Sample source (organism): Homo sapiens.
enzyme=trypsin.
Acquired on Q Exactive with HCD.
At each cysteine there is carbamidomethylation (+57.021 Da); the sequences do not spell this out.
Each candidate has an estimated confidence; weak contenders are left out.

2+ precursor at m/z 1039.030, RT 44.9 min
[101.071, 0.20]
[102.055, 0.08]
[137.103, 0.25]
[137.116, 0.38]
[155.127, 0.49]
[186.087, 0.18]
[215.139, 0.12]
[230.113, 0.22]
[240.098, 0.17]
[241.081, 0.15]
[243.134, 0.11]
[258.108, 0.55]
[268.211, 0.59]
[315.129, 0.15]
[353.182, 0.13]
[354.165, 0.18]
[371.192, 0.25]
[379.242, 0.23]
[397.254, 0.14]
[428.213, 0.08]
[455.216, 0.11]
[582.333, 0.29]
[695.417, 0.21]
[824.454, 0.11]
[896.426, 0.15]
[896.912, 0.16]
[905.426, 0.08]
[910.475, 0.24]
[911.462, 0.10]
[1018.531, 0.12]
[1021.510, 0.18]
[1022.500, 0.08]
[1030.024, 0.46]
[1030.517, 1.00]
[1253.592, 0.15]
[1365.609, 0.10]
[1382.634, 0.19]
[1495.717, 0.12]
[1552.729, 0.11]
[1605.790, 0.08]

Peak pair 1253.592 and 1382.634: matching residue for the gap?
The peaks are 129.042 apart, matching glutamate (E) with residue mass 129.043.

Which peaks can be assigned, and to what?
y1 +K(+8) 155.127, y2 +L 268.211, y3 +E 397.254, y5 +GQ 582.333, y6 +L 695.417, y7 +E 824.454, y16^2 910.475, b2 +QE 258.108, b3 +L 371.192, b11 1253.592, b12 +E 1382.634, b13 +L 1495.717, b14 +G 1552.729, b16^2 +QE 905.426, y1-H2O 137.116, y3-H2O 379.242, b2-H2O 240.098, b2-NH3 241.081, b3-H2O 353.182, b3-NH3 354.165, b4-NH3 455.216, b12-NH3 1365.609, b16-H2O^2 896.426, b16-NH3^2 896.912, a1 101.071, a2 230.113, p-H2O^2 1030.024, p-NH3^2 1030.517, int. GQ 186.087, int. LT 215.139, int. EL 243.134, int. GQE 315.129, int. ELGQ 428.213, imm. E 102.055

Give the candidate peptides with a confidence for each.
QELTSQAER(+10)AEELGQELK(+8)
Estimated probability: 0.99

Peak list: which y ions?
y1, y2, y3, y5, y6, y7 and y16.

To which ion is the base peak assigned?
You are looking at p-NH3^2 at m/z 1030.517, which corresponds to the whole peptide after loss of ammonia.

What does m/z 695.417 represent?
m/z 695.417 is y6: the last 6 residues (LGQELK), charge 1+.